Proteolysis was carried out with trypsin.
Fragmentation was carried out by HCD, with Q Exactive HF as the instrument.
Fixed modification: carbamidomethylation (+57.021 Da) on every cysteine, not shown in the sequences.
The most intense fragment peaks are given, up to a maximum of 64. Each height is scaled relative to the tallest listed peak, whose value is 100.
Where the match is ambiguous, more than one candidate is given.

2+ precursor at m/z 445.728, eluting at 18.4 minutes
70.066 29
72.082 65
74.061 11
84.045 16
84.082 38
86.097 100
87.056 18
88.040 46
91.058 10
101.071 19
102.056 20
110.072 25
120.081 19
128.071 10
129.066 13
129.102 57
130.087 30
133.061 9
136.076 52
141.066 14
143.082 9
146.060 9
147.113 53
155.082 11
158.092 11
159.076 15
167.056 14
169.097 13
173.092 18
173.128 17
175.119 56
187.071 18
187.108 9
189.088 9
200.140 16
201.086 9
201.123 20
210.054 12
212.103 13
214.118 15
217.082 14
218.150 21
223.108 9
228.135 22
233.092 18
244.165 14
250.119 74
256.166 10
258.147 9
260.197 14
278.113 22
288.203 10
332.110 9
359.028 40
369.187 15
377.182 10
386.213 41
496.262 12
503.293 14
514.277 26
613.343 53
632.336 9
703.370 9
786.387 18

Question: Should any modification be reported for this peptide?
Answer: Negative.

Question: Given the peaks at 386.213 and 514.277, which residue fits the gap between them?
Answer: Measured gap 128.064 versus residue mass 128.059: a match to glutamine (Q).

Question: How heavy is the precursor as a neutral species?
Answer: 889.441 Da, where the mass equals 2 times (m/z − 1.00728).

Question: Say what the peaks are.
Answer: y1 175.119, y3 386.213, y4 514.277, y5 613.343, b2 278.113, b3 377.182, y1-NH3 158.092, y3-NH3 369.187, y4-H2O 496.262, a1 87.056, a2 250.119, imm P 70.066, imm V 72.082, imm Q-NH3 84.045, imm Q 101.071, imm Y 136.076

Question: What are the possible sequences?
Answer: NYVQPNR
Match confidence: good
Close rivals: nothing close